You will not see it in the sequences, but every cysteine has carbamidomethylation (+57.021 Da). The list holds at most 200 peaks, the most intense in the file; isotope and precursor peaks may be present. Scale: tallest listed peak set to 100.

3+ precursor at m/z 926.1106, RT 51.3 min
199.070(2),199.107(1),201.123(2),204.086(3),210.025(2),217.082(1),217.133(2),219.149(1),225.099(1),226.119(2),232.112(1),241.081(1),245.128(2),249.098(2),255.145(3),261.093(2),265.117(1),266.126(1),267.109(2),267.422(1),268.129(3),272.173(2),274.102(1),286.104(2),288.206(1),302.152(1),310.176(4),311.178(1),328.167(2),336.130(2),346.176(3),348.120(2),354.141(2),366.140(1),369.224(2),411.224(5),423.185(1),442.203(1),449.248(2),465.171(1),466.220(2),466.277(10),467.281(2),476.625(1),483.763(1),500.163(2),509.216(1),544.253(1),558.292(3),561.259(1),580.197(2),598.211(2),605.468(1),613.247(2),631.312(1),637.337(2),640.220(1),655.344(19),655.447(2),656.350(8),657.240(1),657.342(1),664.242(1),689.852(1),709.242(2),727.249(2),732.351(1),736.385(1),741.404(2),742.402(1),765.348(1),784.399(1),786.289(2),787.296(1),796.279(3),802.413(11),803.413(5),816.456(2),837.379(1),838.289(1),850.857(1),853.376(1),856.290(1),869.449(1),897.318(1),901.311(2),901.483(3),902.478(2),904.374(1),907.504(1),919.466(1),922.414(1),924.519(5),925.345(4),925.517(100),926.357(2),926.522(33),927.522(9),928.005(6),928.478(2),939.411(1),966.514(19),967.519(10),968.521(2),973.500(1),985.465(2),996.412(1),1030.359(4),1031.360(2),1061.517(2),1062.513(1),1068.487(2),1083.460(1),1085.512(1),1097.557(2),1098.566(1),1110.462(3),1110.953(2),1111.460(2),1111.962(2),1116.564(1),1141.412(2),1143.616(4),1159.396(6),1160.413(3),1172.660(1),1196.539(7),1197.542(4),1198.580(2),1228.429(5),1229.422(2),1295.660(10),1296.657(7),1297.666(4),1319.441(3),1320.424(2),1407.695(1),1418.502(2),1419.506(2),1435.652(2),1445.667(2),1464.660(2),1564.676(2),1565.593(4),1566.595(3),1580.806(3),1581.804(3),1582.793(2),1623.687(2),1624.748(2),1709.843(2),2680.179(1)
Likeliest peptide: ISMEVQDHQQPSTPTMPQFQPPPR
Match probability: 99%
Modifications: none; Elemental formula: C120H186N34O38S2; Calculated mass: 2775.3109 Da; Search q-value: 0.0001; Order taken from the database: I1-S2, M3-Q9, P11-T13, P14-T15, P17-Q18, F19-Q20, P23-R24
Peak identities: y2 at 272.173; y3 at 369.224; y4 at 466.277; y6 at 741.404; y8 at 966.514; y8^2+ at 483.763; y9 at 1097.557; y11 at 1295.660; y14 at 1580.806; b2 at 201.123; b9 at 1068.487; b10 at 1196.539; y2-NH3 at 255.145; y4-NH3 at 449.248; y12-H2O^2+ at 689.852; b8-H2O at 922.414; b13-NH3 at 1464.660; internal SME at 348.120; y4 isotope at 467.281; y6 isotope at 742.402; y8 isotope at 967.519; y8 2nd isotope at 968.521; y9 isotope at 1098.566; b10 isotope at 1197.542; y11 isotope at 1296.657; y11 2nd isotope at 1297.666; y14 isotope at 1581.804

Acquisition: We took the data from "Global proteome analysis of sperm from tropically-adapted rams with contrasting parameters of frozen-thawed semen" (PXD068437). organism=Ovis aries. Sample details: strain: hair sheep. Digestion of the proteins employed trypsin. The mass spectrometer was Q Exactive Plus.